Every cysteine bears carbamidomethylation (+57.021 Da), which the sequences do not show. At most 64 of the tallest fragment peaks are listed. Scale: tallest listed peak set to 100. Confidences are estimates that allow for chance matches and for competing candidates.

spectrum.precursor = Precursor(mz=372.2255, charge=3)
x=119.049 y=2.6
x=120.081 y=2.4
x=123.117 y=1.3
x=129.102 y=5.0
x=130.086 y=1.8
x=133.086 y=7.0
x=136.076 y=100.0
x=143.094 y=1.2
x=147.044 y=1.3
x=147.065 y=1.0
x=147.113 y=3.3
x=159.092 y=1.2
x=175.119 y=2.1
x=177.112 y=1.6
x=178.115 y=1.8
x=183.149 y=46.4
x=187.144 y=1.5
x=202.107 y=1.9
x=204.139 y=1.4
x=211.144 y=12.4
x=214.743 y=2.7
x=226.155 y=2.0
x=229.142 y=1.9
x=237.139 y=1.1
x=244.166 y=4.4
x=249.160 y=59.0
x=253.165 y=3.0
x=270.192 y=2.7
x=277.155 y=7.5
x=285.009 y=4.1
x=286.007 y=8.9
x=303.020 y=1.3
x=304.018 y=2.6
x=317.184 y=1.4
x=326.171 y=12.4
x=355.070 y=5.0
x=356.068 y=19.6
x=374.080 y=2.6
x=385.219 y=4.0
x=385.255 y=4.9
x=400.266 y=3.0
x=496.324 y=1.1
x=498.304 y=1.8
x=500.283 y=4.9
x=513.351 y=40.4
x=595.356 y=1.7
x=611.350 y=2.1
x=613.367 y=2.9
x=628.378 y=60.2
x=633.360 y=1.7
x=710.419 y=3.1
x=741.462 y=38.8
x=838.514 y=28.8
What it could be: {"YLPLDLRPK": "confident, 99%"}
Modified residues: none; Elemental formula: C53H87N13O13; Calculated monoisotopic mass: 1113.6546 Da; Error: +0.0 ppm; Bonds covered: 7 of 8; Observed mass: 1113.655 Da; Order not fixed by the main ion series: Y1-L2
Ion assignments:
y1 147.113
y2 244.166
y3 400.266
y4 513.351
y5 628.378
y6 741.462
y7 838.514
b2 277.155
y1-H2O 129.102
y1-NH3 130.086
y2-H2O 226.155
y4-NH3 496.324
y5-NH3 611.350
a2 249.160
internal-LP-CO 183.149
internal-LP 211.144
internal-LR 270.192
internal-PLD 326.171
internal-DLR 385.219
internal-LDLR 498.304
internal-PLDLR 595.356
imm. Y 136.076

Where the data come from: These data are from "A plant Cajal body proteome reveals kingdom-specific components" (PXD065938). Species sampled: Nicotiana benthamiana. Digest: trypsin. Processing: isotope clusters collapsed and converted to charge 1; other peaks left as measured.